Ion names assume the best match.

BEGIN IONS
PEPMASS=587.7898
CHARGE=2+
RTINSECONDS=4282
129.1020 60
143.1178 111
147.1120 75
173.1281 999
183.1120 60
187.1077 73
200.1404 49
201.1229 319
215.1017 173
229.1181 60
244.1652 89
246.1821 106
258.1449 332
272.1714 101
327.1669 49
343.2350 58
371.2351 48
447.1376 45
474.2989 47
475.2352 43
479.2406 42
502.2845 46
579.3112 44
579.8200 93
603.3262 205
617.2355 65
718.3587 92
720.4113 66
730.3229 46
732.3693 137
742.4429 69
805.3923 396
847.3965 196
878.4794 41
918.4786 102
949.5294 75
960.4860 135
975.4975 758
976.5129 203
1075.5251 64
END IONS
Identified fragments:
m/z 272.1714: y2 +PR
m/z 371.2351: y3 +V
m/z 502.2845: y4 +M
m/z 603.3262: y5 +T
m/z 732.3693: y6 +E
m/z 847.3965: y7 +D
m/z 960.4860: y8 +L
m/z 1075.5251: y9 +D
m/z 215.1017: b2 +VD
m/z 187.1077: a2
Proposed peptides:
1) VDLDETMVPR: 0.99
Modified residues: none
Elemental formula: C49H83N13O18S
Theoretical neutral mass: 1173.5700 Da
Precursor mass error: -4.2 ppm
Matched intensity: 20%
Backbone bonds with an ion: 8 of 9
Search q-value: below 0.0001
Protein's organism: Cricetulus griseus
Stretches of unproven order: P9-R10
Further peaks fit a co-eluting peptide: SLGLSDEDIVK/2 at m/z 588.31, with y1 147.1120, b2 201.1229, y2 246.1821, b3 258.1449, y6 718.3587, y7 805.3923, y8 918.4786, y9 975.4975

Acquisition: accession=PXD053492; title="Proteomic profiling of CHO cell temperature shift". The sample analysed here came from Cricetulus griseus. Sample conditions: strain: CHO-K1 (monoclonal antibody producing); material: cells; medium: SFM-II; treatment: 37 °C (no shift). Protein cleavage by trypsin. The peptide ions were fragmented by HCD; the mass spectrometer was Orbitrap Eclipse.